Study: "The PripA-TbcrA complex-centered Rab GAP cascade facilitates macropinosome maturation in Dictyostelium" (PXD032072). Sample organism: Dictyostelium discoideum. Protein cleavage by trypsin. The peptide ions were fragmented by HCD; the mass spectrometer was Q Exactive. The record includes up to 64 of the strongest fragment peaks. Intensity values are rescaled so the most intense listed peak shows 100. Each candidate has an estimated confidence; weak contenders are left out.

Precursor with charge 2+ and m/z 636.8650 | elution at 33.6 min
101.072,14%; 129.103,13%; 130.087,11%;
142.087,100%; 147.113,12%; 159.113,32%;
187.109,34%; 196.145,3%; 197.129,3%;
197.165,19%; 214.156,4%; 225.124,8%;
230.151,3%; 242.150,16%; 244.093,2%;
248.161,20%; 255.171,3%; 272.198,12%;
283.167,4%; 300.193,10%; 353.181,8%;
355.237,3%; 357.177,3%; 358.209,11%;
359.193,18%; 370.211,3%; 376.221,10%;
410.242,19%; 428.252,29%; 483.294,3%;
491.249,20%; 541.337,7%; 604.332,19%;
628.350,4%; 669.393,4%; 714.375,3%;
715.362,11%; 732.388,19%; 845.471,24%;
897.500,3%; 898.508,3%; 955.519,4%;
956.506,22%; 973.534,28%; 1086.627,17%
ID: K[+58.0055]LQLQLDQTK
Probability: 0.70
Next best: [+58.0055]-KLQLQLDQTK - 0.05
Localization is not certain.
Precursor neutral mass: 1271.715 Da
Fragment assignments for the leading candidate:
mz,ion
101.072,Q immonium
129.103,y1-H2O
130.087,y1-NH3
147.113,y1
159.113,a1
214.156,int LQ-CO
230.151,y2-H2O
242.150,int LQ
244.093,int DQ
248.161,y2
272.198,a2
283.167,b2-NH3
300.193,b2
355.237,int LQL
357.177,int QLD
358.209,y3-H2O
359.193,y3-NH3
370.211,int QLQ
376.221,y3
410.242,b3-H2O
428.252,b3
483.294,int LQLQ
491.249,y4
541.337,b4
604.332,y5
628.350,prec-NH3++
669.393,b5
714.375,y6-H2O
715.362,y6-NH3
732.388,y6
845.471,y7
897.500,b7
898.508,b7 iso1
955.519,y8-H2O
956.506,y8-NH3
973.534,y8
1086.627,y9